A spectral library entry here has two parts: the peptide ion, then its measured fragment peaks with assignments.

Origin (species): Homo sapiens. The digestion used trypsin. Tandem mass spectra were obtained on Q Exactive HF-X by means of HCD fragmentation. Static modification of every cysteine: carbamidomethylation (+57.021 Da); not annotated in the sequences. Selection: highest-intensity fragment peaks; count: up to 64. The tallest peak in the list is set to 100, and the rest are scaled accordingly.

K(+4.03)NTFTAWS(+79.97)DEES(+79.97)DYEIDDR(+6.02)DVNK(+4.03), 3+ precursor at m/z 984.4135
230.14|11.2(b2-NH3) 247.17|12.8(b2) 265.18|14.4(y2) 300.27|6.8 321.20|6.1(y5²⁺)
348.22|7.1(b3) 364.25|11.2(y3) 378.71|12.6(y6²⁺) 492.77|7.7(y8²⁺) 495.29|9.1(b4)
507.36|10.5 557.30|8.2(y9²⁺) 596.34|5.8(b5) 638.83|15.7(y10²⁺) 641.40|10.5(y5)
667.38|10.6(b6) 668.37|5.9 696.34|6.1(y11²⁺) 730.85|6.9(y12-H3PO4²⁺) 756.42|17.0(y6)
795.37|10.1(y13-H3PO4²⁺) 836.41|6.0(b7-NH3) 850.90|7.0 851.38|6.3 853.45|14.5(b7)
854.44|10.6(y7-NH3) 859.89|7.8(y14-H3PO4²⁺) 871.46|21.7(y7) 907.42|7.9 913.09|18.2
917.40|6.6(y15-H3PO4²⁺) 918.77|16.3 919.10|100.0 935.45|6.6 935.93|6.5
943.42|5.9 945.75|12.0 951.44|12.2 951.75|45.0(precursor-H3PO4³⁺) 967.50|6.7(y8-NH3)
1000.91|10.5(y16-H3PO4²⁺) 1036.46|6.2 1037.50|8.8(b9-H3PO4) 1044.96|21.7 1080.48|13.3
1080.99|11.6 1093.96|7.5(y17-H3PO4²⁺) 1113.58|15.6(y9) 1131.01|14.0 1166.54|6.9(b10-H3PO4)
1180.00|6.1(y19-H3PO4²⁺) 1196.53|14.3 1197.02|7.7 1204.52|7.6 1246.03|9.4
1255.05|9.1 1276.63|13.0(y10) 1295.56|10.6 1303.07|9.9 1304.55|11.4
1312.08|12.9 1361.07|6.7(y22-H3PO4²⁺) 1460.68|6.9(y12-H3PO4) 1479.63|6.1
Posterior probability: 0.99